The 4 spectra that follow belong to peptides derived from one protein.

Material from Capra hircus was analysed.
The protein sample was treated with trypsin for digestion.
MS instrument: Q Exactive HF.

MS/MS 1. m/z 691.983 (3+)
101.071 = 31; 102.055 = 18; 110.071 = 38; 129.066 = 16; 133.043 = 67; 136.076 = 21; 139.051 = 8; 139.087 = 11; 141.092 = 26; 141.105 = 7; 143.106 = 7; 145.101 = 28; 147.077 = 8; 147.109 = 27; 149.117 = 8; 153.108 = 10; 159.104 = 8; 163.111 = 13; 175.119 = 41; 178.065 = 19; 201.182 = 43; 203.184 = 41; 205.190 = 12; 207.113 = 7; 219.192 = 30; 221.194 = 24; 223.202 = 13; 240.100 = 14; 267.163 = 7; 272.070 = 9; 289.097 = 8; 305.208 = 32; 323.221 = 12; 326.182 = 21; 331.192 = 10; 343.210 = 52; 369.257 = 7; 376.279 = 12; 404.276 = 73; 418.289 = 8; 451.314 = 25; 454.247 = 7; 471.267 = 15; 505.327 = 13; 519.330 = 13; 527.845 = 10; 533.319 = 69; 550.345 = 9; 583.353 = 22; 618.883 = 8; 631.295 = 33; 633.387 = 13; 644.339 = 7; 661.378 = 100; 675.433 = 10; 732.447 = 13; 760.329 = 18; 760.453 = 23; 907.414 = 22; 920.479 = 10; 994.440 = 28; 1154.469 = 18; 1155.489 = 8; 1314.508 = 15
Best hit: (itraq8)-VEQVC(cam)C(cam)SFEC(cam)QPAR (almost certain, 99%)
Identified fragments: 661.378: b3, 404.276: b1, 533.319: b2, 133.043: imm. C(cam), 343.210: y3, 175.119: y1, 631.295: y5, 101.071: imm. Q, 994.440: y8, 760.453: b4, 907.414: y7, 326.182: y3-NH3, 102.055: imm. E, 760.329: y6, 1154.469: y9, 471.267: y4, 1314.508: y10, 505.327: a2, 633.387: a3, 376.279: a1, 920.479: b5, 289.097: internal C(cam)Q, 454.247: y4-NH3

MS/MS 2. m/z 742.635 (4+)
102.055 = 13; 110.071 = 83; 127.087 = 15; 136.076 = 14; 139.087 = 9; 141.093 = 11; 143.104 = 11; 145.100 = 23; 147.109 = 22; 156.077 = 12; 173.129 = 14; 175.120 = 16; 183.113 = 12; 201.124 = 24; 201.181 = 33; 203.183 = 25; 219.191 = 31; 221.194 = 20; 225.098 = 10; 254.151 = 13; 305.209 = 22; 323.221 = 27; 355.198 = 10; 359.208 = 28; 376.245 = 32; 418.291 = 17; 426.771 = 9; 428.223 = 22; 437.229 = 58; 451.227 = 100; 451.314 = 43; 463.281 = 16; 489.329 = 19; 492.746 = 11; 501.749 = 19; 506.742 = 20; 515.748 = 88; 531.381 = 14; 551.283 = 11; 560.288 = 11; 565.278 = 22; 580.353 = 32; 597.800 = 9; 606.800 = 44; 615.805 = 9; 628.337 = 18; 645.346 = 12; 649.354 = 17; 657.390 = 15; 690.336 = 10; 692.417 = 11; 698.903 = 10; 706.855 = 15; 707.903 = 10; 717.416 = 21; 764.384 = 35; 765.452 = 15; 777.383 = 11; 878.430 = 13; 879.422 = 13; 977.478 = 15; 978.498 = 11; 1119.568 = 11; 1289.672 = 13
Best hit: (itraq8)-ALC(cam)N(deam)HEVTVTAIGIGDM(ox)FHEK(itraq8) (almost certain, 99%)
Identified fragments: 451.227: b5++, 515.748: b6++, 110.071: imm. H, 606.800: b8-H2O++, 451.314: y1, 764.384: b4, 376.245: b1, 580.353: y2, 359.208: y3++, 305.209: cleaved tag, 565.278: b7++, 717.416: y3, 506.742: b6-H2O++, 489.329: b2, 649.354: b3, 706.855: b10-H2O++, 1289.672: y9-CH4SO, 102.055: imm. E, 1119.568: y7-CH4SO, 615.805: b8++

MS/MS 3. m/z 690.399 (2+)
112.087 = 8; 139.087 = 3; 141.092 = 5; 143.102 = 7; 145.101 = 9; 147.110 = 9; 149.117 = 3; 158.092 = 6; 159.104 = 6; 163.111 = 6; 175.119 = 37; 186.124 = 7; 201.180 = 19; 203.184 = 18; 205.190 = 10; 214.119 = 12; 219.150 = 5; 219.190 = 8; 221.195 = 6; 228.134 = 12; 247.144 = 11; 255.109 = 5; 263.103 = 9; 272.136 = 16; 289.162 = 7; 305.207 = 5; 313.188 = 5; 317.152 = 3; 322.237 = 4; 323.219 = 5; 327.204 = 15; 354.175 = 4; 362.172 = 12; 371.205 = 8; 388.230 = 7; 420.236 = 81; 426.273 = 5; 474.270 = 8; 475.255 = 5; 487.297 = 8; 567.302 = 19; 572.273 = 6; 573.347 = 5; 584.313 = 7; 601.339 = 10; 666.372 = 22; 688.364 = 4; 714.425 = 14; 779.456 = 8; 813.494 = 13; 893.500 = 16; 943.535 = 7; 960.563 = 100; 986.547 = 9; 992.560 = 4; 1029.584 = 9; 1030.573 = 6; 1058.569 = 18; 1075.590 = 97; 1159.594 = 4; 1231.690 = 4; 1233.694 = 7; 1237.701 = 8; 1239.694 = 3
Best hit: (itraq8)-N(deam)FVINVVNR (almost certain, 99%)
Identified fragments: 960.563: y8, 420.236: b1, 175.119: y1, 666.372: b3, 567.302: b2, 272.136: y2-NH3, 893.500: b5, 327.204: internal VIN, 714.425: y6, 813.494: y7, 228.134: internal IN, 214.119: internal NV, 247.144: internal FV, 601.339: y5, 779.456: b4, 371.205: y3-NH3, 112.087: imm. R-NH3, 474.270: internal FVIN, 487.297: y4, 584.313: y5-NH3, 289.162: y2, 388.230: y3, 943.535: y8-NH3, 186.124: internal NV-CO, 158.092: y1-NH3, 426.273: internal VINV, 219.150: internal FV-CO, 313.188: internal NVV, 992.560: b6

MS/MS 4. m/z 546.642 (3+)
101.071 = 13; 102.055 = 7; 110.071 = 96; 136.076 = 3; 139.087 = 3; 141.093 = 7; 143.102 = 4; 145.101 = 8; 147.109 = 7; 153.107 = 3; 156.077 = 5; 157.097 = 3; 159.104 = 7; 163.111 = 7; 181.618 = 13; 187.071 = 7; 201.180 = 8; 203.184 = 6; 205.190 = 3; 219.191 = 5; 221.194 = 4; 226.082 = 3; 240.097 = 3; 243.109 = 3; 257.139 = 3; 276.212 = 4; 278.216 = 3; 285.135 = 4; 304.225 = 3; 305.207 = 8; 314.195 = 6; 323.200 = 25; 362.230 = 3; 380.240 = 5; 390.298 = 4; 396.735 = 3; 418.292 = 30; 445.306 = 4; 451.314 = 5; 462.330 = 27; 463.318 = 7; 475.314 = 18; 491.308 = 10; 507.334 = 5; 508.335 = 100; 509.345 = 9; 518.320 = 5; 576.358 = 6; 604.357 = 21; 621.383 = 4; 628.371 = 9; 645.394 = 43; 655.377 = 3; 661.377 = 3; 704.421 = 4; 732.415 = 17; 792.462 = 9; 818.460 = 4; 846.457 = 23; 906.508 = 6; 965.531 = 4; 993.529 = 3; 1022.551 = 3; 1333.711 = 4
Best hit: (itraq8)-LGEQNFH(cam)K(itraq8) (highly likely, 90%)
Identified fragments: 110.071: imm. H, 645.394: y2, 418.292: b1, 323.200: y2++, 846.457: b5, 604.357: b3, 475.314: b2, 732.415: b4, 101.071: imm. Q, 792.462: y3, 628.371: y2-NH3, 187.071: internal GE, 102.055: imm. E, 576.358: a3, 906.508: y4, 451.314: y1, 965.531: a6, 390.298: a1, 818.460: a5, 704.421: a4, 993.529: b6, 243.109: internal QN, 396.735: y3++

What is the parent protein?
Collagen type VI alpha 2 chain (COL6A2, A0A8C2P5N3).

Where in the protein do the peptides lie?
VEQVCCSFECQPAR (243-256), NFVINVVNR (709-717), ALCNHEVTVTAIGIGDMFHEK (819-839), LGEQNFHK (917-924).

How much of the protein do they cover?
52 of 1201 residues; coverage 4%.